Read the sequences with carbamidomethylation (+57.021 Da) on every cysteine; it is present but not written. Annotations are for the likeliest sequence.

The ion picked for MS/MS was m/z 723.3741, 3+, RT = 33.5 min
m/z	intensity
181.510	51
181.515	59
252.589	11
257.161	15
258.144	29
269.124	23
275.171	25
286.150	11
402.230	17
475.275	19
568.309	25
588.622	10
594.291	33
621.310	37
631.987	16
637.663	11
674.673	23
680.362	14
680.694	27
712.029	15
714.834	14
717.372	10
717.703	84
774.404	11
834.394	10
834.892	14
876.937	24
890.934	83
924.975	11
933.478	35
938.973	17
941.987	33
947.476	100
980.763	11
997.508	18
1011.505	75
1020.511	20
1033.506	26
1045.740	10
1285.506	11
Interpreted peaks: y2-H2O 257.16 | y2-NH3 258.14 | b2-NH3 269.12 | y2 275.17 | b2 286.15 | y7^2 475.28 | y9^2 568.31 | b5 621.31 | y17^3 680.36 | y17^3 M+1 680.69 | prec-H2O^3 717.37 | prec-NH3^3 717.70 | y13^2 774.40 | b14^2 834.39 | b14^2 M+1 834.89 | b15^2 890.93 | y16-NH3^2 933.48 | y16^2 941.99 | b16^2 947.48 | b17^2 1011.51 | b9 1033.51
Interpretation: ERPTHPLSDADREYLLQK
Est. probability: 90%
Mods: none; Formula: C94H150N28O31; Calculated monoisotopic mass: 2167.1022 Da; Precursor mass error: -0.8 ppm; Matched intensity: 65%; Cleavages seen: 9 of 17; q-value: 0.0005; Protein: EML-like second beta-propeller domain-containing protein (CHLRE_06g303400v5, A0A2K3DR49); Species: Chlamydomonas reinhardtii; Precursor neutral mass: 2167.100 Da

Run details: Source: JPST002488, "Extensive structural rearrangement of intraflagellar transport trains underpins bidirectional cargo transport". Source organism: Chlamydomonas reinhardtii. The sample: strain: CC-4422 (dhc1b-3, mt+); genotype: dhc1b-3 temperature-sensitive dynein-2 heavy chain mutant; material: cilia; treatment: 34 °C for 10 hours, in situ DSSO cross-linking; medium: Tris-acetate-phosphate (TAP); extract: DSSO cross-linked peptides, size exclusion chromatography fraction; fraction: SEC B12. The sample was digested using trypsin. Acquisition was done on Orbitrap Eclipse.